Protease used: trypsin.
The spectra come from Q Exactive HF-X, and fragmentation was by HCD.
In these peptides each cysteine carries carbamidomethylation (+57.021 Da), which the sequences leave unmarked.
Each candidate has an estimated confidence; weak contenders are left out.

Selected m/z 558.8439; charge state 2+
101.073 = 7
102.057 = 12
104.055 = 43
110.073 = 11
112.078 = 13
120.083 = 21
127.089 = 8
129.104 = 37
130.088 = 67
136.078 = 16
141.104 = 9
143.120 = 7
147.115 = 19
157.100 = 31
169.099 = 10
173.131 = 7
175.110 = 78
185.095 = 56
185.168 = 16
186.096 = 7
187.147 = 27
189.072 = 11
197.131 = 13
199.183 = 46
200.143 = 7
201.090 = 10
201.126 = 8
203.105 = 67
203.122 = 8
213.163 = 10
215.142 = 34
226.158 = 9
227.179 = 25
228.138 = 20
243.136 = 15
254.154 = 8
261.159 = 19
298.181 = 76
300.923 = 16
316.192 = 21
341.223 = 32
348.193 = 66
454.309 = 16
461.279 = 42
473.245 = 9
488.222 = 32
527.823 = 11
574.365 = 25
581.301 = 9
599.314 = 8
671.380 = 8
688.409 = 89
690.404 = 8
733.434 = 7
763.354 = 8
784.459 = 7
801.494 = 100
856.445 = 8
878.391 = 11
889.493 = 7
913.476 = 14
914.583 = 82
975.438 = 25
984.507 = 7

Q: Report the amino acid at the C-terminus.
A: Residue: lysine (K).

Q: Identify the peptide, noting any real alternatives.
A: TTLLNLLSNK (confidence 99%)

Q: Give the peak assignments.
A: y(1)-H2O+ (129.104), y(1)-NH3+ (130.088), y(1)+ (147.115), int(LS-CO) (173.131), a(2)+ (175.110), b(2)-H2O+ (185.095), b(2)-H2O+ iso1 (186.096), int(TL-CO) (187.147), int(TL-H2O) (197.131), int(LL-CO) (199.183), int(LN-CO) (200.143), int(LS) (201.126), b(2)+ (203.105), int(TL) (215.142), int(LL) (227.179), int(LN) (228.138), y(2)+ (261.159), b(3)-H2O+ (298.181), b(3)+ (316.192), int(LLN) (341.223), y(3)+ (348.193), int(LLNL) (454.309), y(4)+ (461.279), y(5)+ (574.365), y(6)-NH3+ (671.380), y(6)+ (688.409), y(7)+ (801.494), y(8)+ (914.583)

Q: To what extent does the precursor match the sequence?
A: Error +16.3 ppm vs. calculated m/z 558.8348.